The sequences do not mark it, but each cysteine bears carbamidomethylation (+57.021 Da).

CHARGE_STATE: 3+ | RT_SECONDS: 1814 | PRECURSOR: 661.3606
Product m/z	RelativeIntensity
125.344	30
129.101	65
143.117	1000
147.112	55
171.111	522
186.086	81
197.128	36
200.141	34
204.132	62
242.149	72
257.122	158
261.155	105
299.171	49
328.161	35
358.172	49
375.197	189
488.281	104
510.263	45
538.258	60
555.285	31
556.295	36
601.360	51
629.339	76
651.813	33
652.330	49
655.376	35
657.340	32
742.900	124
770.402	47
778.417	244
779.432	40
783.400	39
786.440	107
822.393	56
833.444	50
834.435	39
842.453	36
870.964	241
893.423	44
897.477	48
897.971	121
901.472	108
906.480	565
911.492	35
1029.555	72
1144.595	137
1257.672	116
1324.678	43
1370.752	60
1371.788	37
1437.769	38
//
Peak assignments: 129.101: y1-H2O; 143.117: a2; 147.112: y1; 171.111: b2; 186.086: internal-GQ; 204.132: y2; 242.149: b3; 257.122: internal-AGQ; 261.155: y3; 299.171: b4; 328.161: internal-AGQA; 358.172: y4-NH3; 375.197: y4; 488.281: y5; 601.360: y6; 629.339: y12++; 742.900: y14++; 778.417: y15++; 786.440: y8; 833.444: y16-H2O++; 842.453: y16++; 870.964: y17++; 897.477: y18-H2O++; 897.971: y18-NH3++; 901.472: y9; 906.480: y18++; 1029.555: y10; 1144.595: y11; 1257.672: y12; 1370.752: y13
Sequences that fit:
* AVAGQANLLDKDGQIINGGK (prob. 99%)
Calculated monoisotopic mass: 1981.0593 Da; Bonds covered: 17 of 19

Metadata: Proteolytic enzyme: trypsin. Instrument: Orbitrap Exploris 480 (fragmentation by HCD).